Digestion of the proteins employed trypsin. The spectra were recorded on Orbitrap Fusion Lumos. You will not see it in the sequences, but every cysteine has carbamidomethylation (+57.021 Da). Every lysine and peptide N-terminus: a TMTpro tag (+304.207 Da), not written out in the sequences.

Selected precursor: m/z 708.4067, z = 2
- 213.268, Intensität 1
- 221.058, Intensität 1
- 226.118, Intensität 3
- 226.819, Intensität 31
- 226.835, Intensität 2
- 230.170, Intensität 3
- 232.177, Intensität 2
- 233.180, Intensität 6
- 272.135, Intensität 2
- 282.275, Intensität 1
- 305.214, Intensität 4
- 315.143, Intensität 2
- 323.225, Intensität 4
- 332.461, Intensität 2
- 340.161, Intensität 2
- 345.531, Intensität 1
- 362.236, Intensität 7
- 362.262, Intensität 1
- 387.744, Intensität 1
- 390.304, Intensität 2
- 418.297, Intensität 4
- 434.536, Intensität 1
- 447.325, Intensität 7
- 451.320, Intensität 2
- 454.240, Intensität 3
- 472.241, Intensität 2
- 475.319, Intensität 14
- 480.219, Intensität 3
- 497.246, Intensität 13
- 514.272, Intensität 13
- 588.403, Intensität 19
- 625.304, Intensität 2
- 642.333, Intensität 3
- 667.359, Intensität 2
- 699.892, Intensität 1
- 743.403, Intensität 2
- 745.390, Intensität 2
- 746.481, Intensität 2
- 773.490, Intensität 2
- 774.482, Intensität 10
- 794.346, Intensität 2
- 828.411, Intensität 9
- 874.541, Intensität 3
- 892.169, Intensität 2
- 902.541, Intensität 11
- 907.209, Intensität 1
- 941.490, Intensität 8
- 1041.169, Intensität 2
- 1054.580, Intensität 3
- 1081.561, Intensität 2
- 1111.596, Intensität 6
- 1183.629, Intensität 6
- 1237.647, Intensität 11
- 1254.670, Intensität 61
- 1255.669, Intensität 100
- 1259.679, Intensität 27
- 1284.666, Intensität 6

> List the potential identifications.
- GIIWQPQNR, 0.99

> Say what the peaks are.
272.135 y2-NH3 | 305.214 tag ion | 340.161 internal PQN | 362.236 b1 | 447.325 a2 | 475.319 b2 | 497.246 y4-NH3 | 514.272 y4 | 588.403 b3 | 625.304 y5-NH3 | 642.333 y5 | 699.892 precursor-NH3^2 | 774.482 b4 | 828.411 y6 | 874.541 a5 | 902.541 b5 | 941.490 y7 | 1054.580 y8